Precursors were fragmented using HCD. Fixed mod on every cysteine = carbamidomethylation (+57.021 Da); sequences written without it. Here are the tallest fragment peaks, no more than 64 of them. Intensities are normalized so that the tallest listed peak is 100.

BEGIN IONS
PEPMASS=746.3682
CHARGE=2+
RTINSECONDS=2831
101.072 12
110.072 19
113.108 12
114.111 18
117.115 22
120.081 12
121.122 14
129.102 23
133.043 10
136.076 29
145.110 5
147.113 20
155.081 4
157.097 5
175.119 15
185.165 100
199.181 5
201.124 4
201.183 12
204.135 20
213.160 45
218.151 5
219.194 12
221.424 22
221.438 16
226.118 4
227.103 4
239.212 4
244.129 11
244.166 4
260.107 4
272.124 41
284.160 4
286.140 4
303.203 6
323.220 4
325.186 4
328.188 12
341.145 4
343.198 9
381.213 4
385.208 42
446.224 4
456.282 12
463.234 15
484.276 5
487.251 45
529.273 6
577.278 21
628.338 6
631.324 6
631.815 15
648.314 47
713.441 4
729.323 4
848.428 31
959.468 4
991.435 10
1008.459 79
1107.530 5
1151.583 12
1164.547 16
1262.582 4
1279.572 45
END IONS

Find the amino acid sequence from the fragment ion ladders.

Neutral mass 1490.722 Da (precursor m/z 746.3682, 2+).

We read the y series from the C-terminus, starting from water plus a proton (19.018):
y1 147.113: +128.095 = K
y2 204.135: +57.022 = G
y3 303.203: +99.068 = V
y4 463.234: +160.031 = C(+57.02)
y5 577.278: +114.044 = N
y6 648.314: +71.036 = A
y8 848.428: +200.114 = maybe L/I + S, or T + V; order not shown
y9 1008.459: +160.031 = C(+57.02)
y10 1107.530: +99.071 = V
y11 1164.547: +57.017 = G
y12 1279.572: +115.025 = D
Last y ion to MH+: 212.16 = maybe L/I + V; order not shown

b series, read from the N-terminus, beginning at a proton (1.007):
b2 213.160: +212.153 = maybe L/I + V; order not shown
b3 328.188: +115.028 = D
b4 385.208: +57.020 = G
b5 484.276: +99.068 = V

Reading, N- to C-terminus: [gap 212.153]DGVC[gap 200.114]ANCVGK (unresolved stretches are given as masses).

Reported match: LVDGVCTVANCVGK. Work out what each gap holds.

212.153: LV, 212.152 by calculation
200.114: TV, 200.116 by calculation
Whole peptide: calculated 1490.722 Da, measured 1490.722.

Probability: 0.99
Labelled peaks: y1-H2O 129.102, Imm-C(cam) 133.043, y1 147.113, internal GV 157.097, a2 185.165, internal TV 201.124, y2 204.135, b2 213.160, internal VC 260.107, internal VDG 272.124, y3 303.203, b3 328.188, b4 385.208, a5 456.282, y4 463.234, b5 484.276, y5 577.278, y6 648.314, y8 848.428, y9-NH3 991.435, y9 1008.459, y10 1107.530, y11 1164.547, y12 1279.572